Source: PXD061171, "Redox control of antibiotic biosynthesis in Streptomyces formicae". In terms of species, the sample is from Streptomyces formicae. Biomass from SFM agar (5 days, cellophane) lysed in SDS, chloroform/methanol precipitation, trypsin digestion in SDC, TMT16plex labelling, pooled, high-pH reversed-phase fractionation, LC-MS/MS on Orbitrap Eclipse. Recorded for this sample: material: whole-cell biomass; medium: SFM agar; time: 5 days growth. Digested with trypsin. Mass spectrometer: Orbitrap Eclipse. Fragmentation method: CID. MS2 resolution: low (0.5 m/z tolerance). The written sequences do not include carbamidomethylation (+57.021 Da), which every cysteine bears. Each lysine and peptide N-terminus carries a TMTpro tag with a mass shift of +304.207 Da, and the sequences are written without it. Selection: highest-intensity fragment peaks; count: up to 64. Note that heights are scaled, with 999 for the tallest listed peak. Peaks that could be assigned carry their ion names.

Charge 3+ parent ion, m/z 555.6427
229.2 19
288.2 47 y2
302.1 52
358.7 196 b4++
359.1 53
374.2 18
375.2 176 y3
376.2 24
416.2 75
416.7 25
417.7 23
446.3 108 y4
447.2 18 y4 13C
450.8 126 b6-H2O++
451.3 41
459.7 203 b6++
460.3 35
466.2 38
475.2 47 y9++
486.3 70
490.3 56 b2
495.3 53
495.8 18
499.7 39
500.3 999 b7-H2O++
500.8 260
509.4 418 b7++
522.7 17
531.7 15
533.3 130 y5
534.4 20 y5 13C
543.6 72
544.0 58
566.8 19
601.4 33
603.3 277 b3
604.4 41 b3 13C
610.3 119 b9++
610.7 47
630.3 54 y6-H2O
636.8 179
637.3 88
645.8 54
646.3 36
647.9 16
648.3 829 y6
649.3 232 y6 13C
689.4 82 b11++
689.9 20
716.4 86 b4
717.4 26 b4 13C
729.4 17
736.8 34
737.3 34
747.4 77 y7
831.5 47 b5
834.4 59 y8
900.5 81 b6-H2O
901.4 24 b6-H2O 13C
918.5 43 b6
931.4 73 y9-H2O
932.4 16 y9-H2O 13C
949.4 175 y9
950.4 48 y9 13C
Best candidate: ANLLDSVDSASLR - firm
Modifications: only the fixed ones | Molecular formula: C64[13C]7H122N18[15N]2O25 | Monoisotopic mass: 1663.9066 Da | Error: -0.2 ppm | Share of listed intensity explained: 76% | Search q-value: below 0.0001 | Source protein: Large ribosomal subunit protein bL19 (rplS, A0A291QGZ9) | Protein's organism: Streptomyces formicae | Stretches of unproven order: A1-N2, L12-R13